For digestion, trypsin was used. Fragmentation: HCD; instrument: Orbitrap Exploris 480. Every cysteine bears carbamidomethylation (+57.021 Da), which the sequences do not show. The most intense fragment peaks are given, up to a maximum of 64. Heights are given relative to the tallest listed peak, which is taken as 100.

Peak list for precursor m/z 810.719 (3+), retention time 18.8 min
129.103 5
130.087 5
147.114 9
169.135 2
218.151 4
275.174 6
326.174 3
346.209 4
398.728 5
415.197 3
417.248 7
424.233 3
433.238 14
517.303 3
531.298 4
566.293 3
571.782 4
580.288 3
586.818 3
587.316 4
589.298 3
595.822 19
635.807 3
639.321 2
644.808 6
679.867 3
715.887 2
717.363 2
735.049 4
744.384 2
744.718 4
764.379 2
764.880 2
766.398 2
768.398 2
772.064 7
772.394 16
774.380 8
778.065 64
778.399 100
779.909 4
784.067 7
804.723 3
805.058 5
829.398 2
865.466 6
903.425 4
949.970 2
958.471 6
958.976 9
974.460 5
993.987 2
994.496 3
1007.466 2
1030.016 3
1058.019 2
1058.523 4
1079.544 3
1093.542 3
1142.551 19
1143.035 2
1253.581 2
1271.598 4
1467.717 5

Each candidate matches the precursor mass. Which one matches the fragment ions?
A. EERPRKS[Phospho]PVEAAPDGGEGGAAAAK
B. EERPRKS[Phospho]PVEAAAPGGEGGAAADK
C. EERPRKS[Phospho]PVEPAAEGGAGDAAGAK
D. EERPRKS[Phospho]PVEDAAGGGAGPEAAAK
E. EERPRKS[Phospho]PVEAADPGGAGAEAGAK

C (EERPRKS[Phospho]PVEPAAEGGAGDAAGAK).

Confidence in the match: 95%
Fragment annotation: [(129.103, "y1-H2O"), (130.087, "y1-NH3"), (147.114, "y1"), (218.151, "y2"), (275.174, "y3"), (326.174, "internal PVE"), (346.209, "y4"), (398.728, "b6 2+"), (415.197, "b3"), (417.248, "y5"), (433.238, "b7-H3PO4 2+"), (531.298, "b9-H3PO4 2+"), (571.782, "y14 2+"), (580.288, "b9 2+"), (589.298, "y7"), (595.822, "b10-H3PO4 2+"), (635.807, "b10-H2O 2+"), (644.808, "b10 2+"), (679.867, "b12-H3PO4 2+"), (717.363, "y9"), (764.379, "b13 2+"), (764.880, "b13 2+ iso1"), (774.380, "y10"), (778.065, "prec-H3PO4 3+"), (778.399, "prec-H3PO4 3+ iso1"), (779.909, "b14-H3PO4 2+"), (804.723, "prec-H2O 3+"), (805.058, "prec-H2O 3+ iso1"), (865.466, "b7-H3PO4"), (903.425, "y11"), (958.471, "b19-H3PO4 2+"), (958.976, "b19-H3PO4 2+ iso1"), (974.460, "y12"), (993.987, "b20-H3PO4 2+"), (994.496, "b20-H3PO4 2+ iso1"), (1007.466, "b19 2+"), (1058.019, "b22-H3PO4 2+"), (1058.523, "b22-H3PO4 2+ iso1"), (1093.542, "b23-H3PO4 2+"), (1142.551, "y14"), (1253.581, "y15-H2O"), (1271.598, "y15"), (1467.717, "y17")]